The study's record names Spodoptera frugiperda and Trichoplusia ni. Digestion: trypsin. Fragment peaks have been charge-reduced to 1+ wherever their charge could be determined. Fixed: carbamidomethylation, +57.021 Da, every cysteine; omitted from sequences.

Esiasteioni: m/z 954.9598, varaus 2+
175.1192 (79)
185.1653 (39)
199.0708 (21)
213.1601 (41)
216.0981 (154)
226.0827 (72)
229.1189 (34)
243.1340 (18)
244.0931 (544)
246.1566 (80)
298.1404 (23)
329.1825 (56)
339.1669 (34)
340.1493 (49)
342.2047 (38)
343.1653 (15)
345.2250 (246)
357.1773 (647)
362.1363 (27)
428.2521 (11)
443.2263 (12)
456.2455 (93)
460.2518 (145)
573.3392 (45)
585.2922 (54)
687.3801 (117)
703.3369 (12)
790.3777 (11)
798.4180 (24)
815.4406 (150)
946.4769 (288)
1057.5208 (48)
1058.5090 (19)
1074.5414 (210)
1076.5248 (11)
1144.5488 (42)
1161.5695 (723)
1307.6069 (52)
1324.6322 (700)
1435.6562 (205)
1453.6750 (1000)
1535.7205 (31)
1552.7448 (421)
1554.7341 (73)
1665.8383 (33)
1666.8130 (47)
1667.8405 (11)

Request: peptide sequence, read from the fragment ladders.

The precursor m/z of 954.9598 at charge 2+ translates to a neutral mass of 1907.905 Da.

In the y series, reading runs from the C-terminus and begins at water plus a proton (19.018):
y1 175.1192: +156.1014 = R
y2 246.1566: +71.0374 = A
y3 345.2250: +99.0684 = V
y4 460.2518: +115.0268 = D
y5 573.3392: +113.0874 = L/I
y6 687.3801: +114.0409 = N
y7 815.4406: +128.0605 = Q
y8 946.4769: +131.0363 = M
y9 1074.5414: +128.0645 = Q
y10 1161.5695: +87.0281 = S
y11 1324.6322: +163.0627 = Y
y12 1453.6750: +129.0428 = E
y13 1552.7448: +99.0698 = V
y14 1665.8383: +113.0935 = L/I
What remains between the final y ion and the whole peptide (MH+)? 243.07 = possibly D + Q, or E + N (order not shown)

Stepping through the b ions from the N-terminus, beginning from a proton (1.007):
b2 244.0931: +243.0858 = possibly D + Q, or E + N, or G + W (order not shown)
b3 357.1773: +113.0842 = L/I
b4 456.2455: +99.0682 = V
b5 585.2922: +129.0467 = E

So far the sequence reads [243.0858]LVEYSQMQNLDVAR, with masses in place of the unread parts. L stands for leucine or isoleucine, which have the same mass.

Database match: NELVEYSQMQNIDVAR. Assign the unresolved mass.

- NE: calculated 243.086, observed 243.0858
The peptide's calculated mass is 1907.905 Da.

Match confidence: 99%
What each peak is: y1 175.12; internal LV-CO 185.17; internal LV 213.16; a2 216.10; b2-H2O 226.08; internal VE 229.12; internal EL 243.13; b2 244.09; y2 246.16; a3 329.18; b3-H2O 339.17; b3-NH3 340.15; internal ELV 342.20; y3 345.23; b3 357.18; a4 428.25; y4-NH3 443.23; b4 456.25; y4 460.25; y5 573.34; b5 585.29; y6 687.38; y7-NH3 798.42; y7 815.44; y8 946.48; y9-NH3 1057.52; y9 1074.54; y10-NH3 1144.55; y10 1161.57; y11-NH3 1307.61; y11 1324.63; y12-H2O 1435.66; y12 1453.68; y13-NH3 1535.72; y13 1552.74; y14 1665.84